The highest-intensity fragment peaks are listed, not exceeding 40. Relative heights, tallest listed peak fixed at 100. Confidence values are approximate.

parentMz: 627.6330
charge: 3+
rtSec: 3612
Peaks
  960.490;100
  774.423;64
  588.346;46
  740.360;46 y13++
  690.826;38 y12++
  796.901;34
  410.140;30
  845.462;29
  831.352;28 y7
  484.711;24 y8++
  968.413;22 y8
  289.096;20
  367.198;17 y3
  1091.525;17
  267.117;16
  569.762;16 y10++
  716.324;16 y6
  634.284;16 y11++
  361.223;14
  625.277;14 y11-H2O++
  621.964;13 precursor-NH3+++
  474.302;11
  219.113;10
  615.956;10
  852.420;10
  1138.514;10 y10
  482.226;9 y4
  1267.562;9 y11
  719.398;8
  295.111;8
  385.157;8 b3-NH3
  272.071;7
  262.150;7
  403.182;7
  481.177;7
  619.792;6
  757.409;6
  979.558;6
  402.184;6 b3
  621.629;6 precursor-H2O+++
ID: C[Propionamide]QVVLEGLHDSFDGYK, fair
Neutral mass: 1879.877 Da

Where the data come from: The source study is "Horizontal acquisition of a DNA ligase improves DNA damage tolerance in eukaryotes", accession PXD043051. Organism of origin: Adineta vaga. Sample conditions: material: whole animal soluble protein extract. Protein cleavage by trypsin. The instrument used was timsTOF Pro.